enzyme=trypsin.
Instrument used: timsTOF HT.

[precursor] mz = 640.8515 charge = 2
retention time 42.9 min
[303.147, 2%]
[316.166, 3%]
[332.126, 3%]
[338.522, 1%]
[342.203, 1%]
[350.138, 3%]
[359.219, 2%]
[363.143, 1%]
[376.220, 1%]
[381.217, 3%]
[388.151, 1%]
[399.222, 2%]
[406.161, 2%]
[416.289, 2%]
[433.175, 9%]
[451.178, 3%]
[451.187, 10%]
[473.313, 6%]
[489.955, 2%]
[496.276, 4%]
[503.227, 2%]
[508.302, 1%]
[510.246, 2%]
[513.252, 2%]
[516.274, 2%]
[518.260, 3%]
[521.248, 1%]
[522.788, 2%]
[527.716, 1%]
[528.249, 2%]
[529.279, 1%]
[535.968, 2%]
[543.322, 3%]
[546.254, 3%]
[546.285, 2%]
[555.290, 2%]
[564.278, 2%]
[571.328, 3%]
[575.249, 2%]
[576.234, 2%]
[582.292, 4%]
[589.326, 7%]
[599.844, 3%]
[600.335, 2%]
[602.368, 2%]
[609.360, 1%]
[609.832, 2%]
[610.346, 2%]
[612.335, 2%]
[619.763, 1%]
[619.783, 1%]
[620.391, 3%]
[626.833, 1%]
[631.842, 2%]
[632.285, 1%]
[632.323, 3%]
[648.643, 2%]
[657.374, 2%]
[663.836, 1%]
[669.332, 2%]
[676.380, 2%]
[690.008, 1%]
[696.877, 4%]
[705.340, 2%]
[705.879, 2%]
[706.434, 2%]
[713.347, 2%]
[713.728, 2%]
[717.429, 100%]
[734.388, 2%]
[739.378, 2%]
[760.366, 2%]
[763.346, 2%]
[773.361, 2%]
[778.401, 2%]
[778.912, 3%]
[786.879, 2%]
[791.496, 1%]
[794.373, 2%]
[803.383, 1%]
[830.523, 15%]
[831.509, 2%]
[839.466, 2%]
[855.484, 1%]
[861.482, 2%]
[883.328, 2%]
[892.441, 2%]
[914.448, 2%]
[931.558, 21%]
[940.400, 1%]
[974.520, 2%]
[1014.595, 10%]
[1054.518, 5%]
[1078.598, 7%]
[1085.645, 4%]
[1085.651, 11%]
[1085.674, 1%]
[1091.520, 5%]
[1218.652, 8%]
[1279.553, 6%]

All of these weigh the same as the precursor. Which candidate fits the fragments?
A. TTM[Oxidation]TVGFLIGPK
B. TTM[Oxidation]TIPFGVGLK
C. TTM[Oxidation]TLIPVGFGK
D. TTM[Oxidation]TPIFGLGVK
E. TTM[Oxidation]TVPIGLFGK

Answer B: TTM[Oxidation]TIPFGVGLK. Matched b and y ions stand at 5 for A, 10 for B, 8 for C, 7 for D and 5 for E.

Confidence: confident, 99%
Assigned peaks: b3-H2O = 332.126; b3 = 350.138; y7++ = 359.219; y4 = 416.289; b4-H2O = 433.175; b4 = 451.187; y5 = 473.313; b5-H2O = 546.254; b5 = 564.278; internal-PFGVGL = 571.328; parent-H2O++ = 631.842; y7 = 717.429; y8 = 830.523; y9 = 931.558; y10-CH4SO = 1014.595; y10 = 1078.598